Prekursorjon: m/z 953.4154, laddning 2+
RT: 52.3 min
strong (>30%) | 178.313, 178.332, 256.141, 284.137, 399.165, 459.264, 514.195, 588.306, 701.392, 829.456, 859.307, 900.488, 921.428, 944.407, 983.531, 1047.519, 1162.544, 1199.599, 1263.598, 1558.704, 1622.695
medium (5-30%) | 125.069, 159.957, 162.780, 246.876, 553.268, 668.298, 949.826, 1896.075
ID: PWDDETDM[Oxidation]AQLEANVR
Certainty: 0.99
Monoisotopic mass: 1904.8211 Da | Share of listed intensity explained: 68% | Cleavages seen: 11 of 15 | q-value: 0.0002 | Residues the ladder does not order: P1-W2, A13-R16
Peak assignments: 459.264 y4 | 588.306 y5 +E | 701.392 y6 +L | 829.456 y7 +Q | 900.488 y8 +A | 1047.519 y9 +M[Oxidation] | 1162.544 y10 +D | 1263.598 y11 +T | 1622.695 y14 +DDE | 284.137 b2 +PW | 399.165 b3 +D | 514.195 b4 +D | 859.307 b7 +ETD | 983.531 y9-CH4SO | 1199.599 y11-CH4SO | 1558.704 y14-CH4SO | 256.141 a2 | 944.407 parent-H2O^2

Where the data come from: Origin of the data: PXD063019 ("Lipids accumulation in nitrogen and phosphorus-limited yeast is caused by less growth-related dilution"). The study's record names Yarrowia lipolytica and Rhodotorula toruloides. Conditions of this sample: strain: IFO0880; material: cells; method: label-free data-dependent acquisition, Orbitrap Fusion Lumos. Proteolysis: trypsin. Fragmented by HCD.